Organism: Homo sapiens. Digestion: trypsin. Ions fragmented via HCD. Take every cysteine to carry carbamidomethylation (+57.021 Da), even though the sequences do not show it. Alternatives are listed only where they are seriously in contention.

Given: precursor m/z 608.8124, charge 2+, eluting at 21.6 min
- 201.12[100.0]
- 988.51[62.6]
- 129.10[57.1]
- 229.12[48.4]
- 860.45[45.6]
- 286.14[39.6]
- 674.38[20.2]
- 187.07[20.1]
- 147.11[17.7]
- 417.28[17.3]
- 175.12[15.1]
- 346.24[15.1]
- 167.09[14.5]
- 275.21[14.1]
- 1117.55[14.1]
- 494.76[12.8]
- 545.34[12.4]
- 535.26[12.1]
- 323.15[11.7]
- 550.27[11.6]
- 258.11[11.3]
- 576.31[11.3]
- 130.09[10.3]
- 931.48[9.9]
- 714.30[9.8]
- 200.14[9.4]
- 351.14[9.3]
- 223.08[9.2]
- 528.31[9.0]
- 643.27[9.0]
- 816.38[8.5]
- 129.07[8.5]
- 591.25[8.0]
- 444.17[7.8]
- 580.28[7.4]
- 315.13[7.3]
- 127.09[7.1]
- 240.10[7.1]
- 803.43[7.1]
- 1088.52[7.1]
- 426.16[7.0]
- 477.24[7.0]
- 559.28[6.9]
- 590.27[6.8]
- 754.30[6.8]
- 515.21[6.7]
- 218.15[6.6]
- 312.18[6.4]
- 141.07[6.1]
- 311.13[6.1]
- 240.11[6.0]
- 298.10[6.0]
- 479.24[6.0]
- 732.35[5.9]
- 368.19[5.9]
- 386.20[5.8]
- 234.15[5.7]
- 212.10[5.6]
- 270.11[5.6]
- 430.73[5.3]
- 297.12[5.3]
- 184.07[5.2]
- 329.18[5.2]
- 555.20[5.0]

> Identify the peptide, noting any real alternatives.
1. VEGAGEEQAAKK | 0.99

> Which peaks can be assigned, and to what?
129.07 = int GA, 129.10 = y(1)-H2O, 130.09 = y(1)-NH3, 147.11 = y(1), 187.07 = int EG, 200.14 = int AK, 201.12 = a(2), 229.12 = b(2), 240.10 = int EQ-H2O, 258.11 = int EQ, 275.21 = y(2), 286.14 = b(3), 315.13 = int EGAG, 329.18 = y(6)-NH3^2, 346.24 = y(3), 417.28 = y(4), 430.73 = y(8)^2, 444.17 = int GEEQ, 494.76 = y(10)^2, 528.31 = y(5)-NH3, 545.34 = y(5), 550.27 = y(11)-H2O^2, 559.28 = y(11)^2, 674.38 = y(6), 803.43 = y(7), 860.45 = y(8), 931.48 = y(9), 988.51 = y(10), 1117.55 = y(11)

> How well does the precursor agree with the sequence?
Since the calculated m/z is 608.8120, the error works out to +0.6 ppm.

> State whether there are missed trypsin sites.
The enzyme failed to cut after K11, giving a count of 1.

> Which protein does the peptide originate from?
Neurofilament light polypeptide (NEFL, P07196), residues 530 to 541.

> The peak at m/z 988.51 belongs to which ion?
You are looking at y(10) at m/z 988.51, which corresponds to the last 10 residues (GAGEEQAAKK), charge 1+.